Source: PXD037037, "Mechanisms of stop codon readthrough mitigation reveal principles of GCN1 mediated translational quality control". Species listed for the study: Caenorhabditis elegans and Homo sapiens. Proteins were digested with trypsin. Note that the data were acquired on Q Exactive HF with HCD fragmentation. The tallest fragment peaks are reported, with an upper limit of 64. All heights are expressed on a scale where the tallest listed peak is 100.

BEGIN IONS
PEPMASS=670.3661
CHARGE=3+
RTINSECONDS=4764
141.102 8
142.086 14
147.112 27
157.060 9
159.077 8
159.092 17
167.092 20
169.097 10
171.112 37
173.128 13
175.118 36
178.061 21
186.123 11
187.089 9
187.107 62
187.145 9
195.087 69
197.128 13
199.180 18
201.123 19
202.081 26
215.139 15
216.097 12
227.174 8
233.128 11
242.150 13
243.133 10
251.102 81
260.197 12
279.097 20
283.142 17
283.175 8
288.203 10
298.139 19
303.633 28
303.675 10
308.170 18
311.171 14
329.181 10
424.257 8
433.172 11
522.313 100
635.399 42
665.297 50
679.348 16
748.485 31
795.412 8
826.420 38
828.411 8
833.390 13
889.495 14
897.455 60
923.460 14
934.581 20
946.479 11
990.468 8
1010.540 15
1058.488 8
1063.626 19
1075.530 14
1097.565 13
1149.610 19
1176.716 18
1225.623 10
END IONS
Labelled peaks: 167.092 [a2], 175.118 [y1], 195.087 [b2], 283.142 [internal NPA], 288.203 [y2], 308.170 [b3], 522.313 [y4], 635.399 [y5], 665.297 [b6], 679.348 [b12-NH3(2+)], 748.485 [y6], 833.390 [b8], 934.581 [y7], 946.479 [b9], 1058.488 [b10-NH3], 1063.626 [y8], 1075.530 [b10], 1176.716 [y9]
Best hit: GHLENNPALEK(cm)LLPHIR [fair]